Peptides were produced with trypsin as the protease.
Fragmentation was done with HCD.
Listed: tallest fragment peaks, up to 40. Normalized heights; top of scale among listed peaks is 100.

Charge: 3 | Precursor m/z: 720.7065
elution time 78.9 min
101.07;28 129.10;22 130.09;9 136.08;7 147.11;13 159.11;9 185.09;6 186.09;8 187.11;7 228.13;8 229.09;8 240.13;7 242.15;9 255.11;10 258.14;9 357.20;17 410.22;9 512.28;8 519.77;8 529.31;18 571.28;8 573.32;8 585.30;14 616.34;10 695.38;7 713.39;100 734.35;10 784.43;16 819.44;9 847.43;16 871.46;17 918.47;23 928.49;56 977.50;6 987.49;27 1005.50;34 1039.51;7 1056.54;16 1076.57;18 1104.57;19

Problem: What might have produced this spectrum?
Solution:
- ADVERYIASVQGSAPSPREK [secure]

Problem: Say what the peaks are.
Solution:
- 101.07: imm(Q)
- 129.10: y1-H2O
- 130.09: y1-NH3
- 136.08: imm(Y)
- 147.11: y1
- 159.11: int SV-CO
- 185.09: int PS
- 186.09: int QG
- 187.11: int SV
- 228.13: int VQ
- 258.14: a3
- 357.20: y6^2+
- 512.28: y4-NH3
- 519.77: y10-H2O^2+
- 529.31: y4
- 571.28: b5
- 616.34: y5
- 695.38: y6-H2O
- 713.39: y6
- 734.35: b6
- 784.43: y7
- 819.44: a7
- 847.43: b7
- 871.46: y8
- 918.47: b8
- 928.49: y9
- 977.50: a9
- 987.49: b9-H2O
- 1005.50: b9
- 1039.51: y10-NH3
- 1056.54: y10
- 1076.57: a10
- 1104.57: b10

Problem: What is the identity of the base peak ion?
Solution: The peak at m/z 713.39 is the ion y6, which here means the last 6 residues (PSPREK), charge 1+.